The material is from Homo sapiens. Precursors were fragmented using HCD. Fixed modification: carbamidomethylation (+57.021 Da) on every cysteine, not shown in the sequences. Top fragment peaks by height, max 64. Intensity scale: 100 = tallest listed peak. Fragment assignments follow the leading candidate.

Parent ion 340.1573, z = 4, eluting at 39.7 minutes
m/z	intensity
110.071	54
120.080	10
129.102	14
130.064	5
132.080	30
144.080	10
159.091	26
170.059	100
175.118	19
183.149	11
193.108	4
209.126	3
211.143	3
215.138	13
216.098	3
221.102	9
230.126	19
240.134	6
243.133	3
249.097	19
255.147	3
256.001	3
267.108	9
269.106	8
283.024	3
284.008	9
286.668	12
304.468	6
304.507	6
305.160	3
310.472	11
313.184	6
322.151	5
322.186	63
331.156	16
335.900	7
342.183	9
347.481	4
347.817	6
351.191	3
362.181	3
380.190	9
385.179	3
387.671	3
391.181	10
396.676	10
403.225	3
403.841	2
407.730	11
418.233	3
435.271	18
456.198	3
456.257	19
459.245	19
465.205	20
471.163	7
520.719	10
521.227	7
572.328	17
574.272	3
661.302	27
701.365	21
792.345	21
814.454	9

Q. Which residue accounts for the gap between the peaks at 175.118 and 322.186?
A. Gap of 147.068 observed, consistent with residue mass 147.068 for phenylalanine (F).

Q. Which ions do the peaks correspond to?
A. 110.07 (immonium H); 120.08 (immonium F); 159.09 (immonium W); 175.12 (y(1)); 215.14 (internal-LE-CO); 230.13 (y(3)^2); 243.13 (internal-LE); 249.10 (internal-EH-H2O); 267.11 (internal-EH); 269.11 (internal-HM); 305.16 (y(2)-NH3); 310.47 (y(7)^3); 322.15 (y(5)-H2O^2); 322.19 (y(2)); 331.16 (y(5)^2); 335.90 (parent-NH3^4); 362.18 (internal-LEH-H2O); 380.19 (internal-LEH); 387.67 (y(6)-H2O^2); 391.18 (y(9)^3); 396.68 (y(6)^2); 456.20 (y(7)-H2O^2); 459.25 (y(3)); 465.21 (y(7)^2); 471.16 (internal-HMSD); 520.72 (y(8)-H2O^2); 574.27 (y(4)); 661.30 (y(5)); 792.35 (y(6))

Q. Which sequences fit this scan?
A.
  WLEHMSDHFR	0.99

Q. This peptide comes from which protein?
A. Raftlin (RFTN1, Q14699), residues 318 to 327.

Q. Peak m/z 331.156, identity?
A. The peak at m/z 331.156 comes from y(5)^2, that is, the last 5 residues (SDHFR), charge 2+.

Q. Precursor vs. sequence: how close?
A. Theoretical m/z 340.1581; mass error -2.4 ppm.